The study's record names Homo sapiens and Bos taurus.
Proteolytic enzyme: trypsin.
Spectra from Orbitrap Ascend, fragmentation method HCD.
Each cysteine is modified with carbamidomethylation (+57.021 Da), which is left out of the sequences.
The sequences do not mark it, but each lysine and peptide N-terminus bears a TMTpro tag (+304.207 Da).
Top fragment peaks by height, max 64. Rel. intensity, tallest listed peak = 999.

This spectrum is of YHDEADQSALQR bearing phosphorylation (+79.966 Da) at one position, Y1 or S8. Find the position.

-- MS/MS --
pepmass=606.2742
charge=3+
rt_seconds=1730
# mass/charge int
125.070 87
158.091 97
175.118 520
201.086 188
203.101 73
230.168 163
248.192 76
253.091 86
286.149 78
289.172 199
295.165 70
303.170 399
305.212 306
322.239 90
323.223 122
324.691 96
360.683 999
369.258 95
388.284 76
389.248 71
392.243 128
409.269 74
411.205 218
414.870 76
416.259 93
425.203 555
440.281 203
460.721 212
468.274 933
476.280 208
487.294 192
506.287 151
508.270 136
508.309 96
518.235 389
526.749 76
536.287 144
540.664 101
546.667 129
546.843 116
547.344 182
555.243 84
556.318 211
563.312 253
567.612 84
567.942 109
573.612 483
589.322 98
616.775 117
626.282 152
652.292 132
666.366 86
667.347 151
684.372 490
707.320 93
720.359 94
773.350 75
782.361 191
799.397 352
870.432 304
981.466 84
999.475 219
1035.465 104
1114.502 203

Modification at S8 explains b3^2 at 360.683, b4^2 at 425.203 and b1 at 468.274; modification at Y1 does not. S8 bears the modification, and the peptide is YHDEADQS[Phospho]ALQR.

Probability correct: 0.99
Annotated peaks:
158.091  y1-NH3
175.118  y1
201.086  internal EA
253.091  internal HD
286.149  y2-NH3
303.170  b2^2
305.212  intact tag
360.683  b3^2
416.259  y3
425.203  b4^2
440.281  a1
460.721  b5^2
468.274  b1
487.294  y4
518.235  b6^2
556.318  y5-H3PO4
573.612  p-H3PO4^3
616.775  b8-H3PO4^2
626.282  y11-H3PO4^2
652.292  b9-H3PO4^2
684.372  y6-H3PO4
720.359  b3
799.397  y7-H3PO4
870.432  y8-H3PO4
999.475  y9-H3PO4
1035.465  b6
1114.502  y10-H3PO4